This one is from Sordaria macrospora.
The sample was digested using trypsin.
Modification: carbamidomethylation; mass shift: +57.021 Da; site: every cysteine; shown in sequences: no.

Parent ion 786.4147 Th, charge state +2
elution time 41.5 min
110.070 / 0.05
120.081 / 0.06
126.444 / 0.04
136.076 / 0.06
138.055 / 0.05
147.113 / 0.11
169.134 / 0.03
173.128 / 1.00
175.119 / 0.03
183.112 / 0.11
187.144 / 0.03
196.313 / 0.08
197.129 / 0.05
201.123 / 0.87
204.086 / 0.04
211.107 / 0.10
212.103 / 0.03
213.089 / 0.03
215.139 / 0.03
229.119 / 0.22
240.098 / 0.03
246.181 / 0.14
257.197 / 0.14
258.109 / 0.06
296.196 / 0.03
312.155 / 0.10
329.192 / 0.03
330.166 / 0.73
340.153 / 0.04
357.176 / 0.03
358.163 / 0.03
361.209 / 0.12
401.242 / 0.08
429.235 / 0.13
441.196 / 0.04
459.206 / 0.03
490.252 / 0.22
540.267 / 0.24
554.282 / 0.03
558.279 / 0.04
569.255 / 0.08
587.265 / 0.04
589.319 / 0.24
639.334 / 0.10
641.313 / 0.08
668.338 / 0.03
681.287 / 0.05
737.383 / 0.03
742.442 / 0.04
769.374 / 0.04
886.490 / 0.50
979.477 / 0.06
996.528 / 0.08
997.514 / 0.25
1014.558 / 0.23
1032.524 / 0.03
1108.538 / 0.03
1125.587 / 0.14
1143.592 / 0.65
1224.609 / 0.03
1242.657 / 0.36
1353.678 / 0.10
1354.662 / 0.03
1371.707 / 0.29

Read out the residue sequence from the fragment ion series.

Precursor (2+) at m/z 786.4147: neutral mass 1570.815 Da.

y series, C-terminal end first, starting from the mass of water plus a proton (19.018):
y1 147.113: +128.095 = K
y2 246.181: +99.068 = V
y3 361.209: +115.028 = D
y4 490.252: +129.043 = E
y5 589.319: +99.067 = V
y ion 886.490: +297.171 = residues not identified by this step
y ion 1014.558: +128.068 = Q
y ion 1143.592: +129.034 = E
y ion 1242.657: +99.065 = V
y ion 1371.707: +129.050 = E
Between the last y ion and the whole peptide (MH+): 200.12 = a gap that could be L/I + S, or T + V

With a proton (1.007) as the starting point, the b ladder from the N-terminus reads:
b2 201.123: +200.116 = a gap that could be L/I + S, or T + V
b3 330.166: +129.043 = E
b4 429.235: +99.069 = V
b5 558.279: +129.044 = E

The steps fix (200.116 Da)EVEQ(297.171 Da)VEDVK, where a mass stands for residues that they leave open.

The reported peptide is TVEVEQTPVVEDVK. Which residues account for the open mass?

- TV: calculated 200.116, observed 200.116
- TPV: calculated 297.169, observed 297.171
The peptide's calculated mass is 1570.809 Da.

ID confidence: 0.99
Labelled peaks:
- y(1), 147.113
- int(PV-28), 169.134
- a(2), 173.128
- b(2)-18, 183.112
- int(PV), 197.129
- b(2), 201.123
- int(VE-18), 211.107
- int(VE), 229.119
- int(EQ-18), 240.098
- y(2), 246.181
- int(EQ), 258.109
- int(PVV), 296.196
- b(3)-18, 312.155
- b(3), 330.166
- int(EVE-18), 340.153
- int(VEQ), 357.176
- int(EVE), 358.163
- y(3), 361.209
- a(4), 401.242
- b(4), 429.235
- y(4), 490.252
- b(5)-18, 540.267
- b(5), 558.279
- y(5), 589.319
- int(PVVEDV), 639.334
- b(7)-18, 769.374
- y(8), 886.490
- y(9)-18, 996.528
- y(9)-17, 997.514
- y(9), 1014.558
- y(10)-18, 1125.587
- y(10), 1143.592
- y(11), 1242.657
- y(12)-18, 1353.678
- y(12)-17, 1354.662
- y(12), 1371.707